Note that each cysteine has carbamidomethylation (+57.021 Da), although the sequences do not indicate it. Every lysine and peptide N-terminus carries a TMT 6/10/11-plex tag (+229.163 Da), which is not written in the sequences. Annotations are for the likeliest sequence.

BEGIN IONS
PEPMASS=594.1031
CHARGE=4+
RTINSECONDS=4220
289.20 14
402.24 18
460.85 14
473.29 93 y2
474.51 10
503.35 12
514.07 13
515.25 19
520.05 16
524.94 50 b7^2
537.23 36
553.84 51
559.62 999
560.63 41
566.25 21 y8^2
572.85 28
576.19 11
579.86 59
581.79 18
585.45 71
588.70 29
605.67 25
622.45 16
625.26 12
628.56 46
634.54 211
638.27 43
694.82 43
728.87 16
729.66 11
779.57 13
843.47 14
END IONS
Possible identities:
* LLHDLVQPPTITQQSPK: 90%
Mods: only the fixed ones
Theoretical neutral mass: 2372.3833 Da
Precursor mass error: -0.0 ppm
Matched intensity: 8%
Bond coverage: 3 of 16
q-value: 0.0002
Organism: Mus musculus
Order not fixed by the main ion series: L1-Q7, T10-S15, P16-K17

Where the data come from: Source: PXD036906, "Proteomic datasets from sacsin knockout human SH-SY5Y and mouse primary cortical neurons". Sample origin: Mus musculus. Protein digestion was performed with trypsin. The technique used to fragment the peptides was CID. Expect fragment mass errors of up to 0.5 m/z.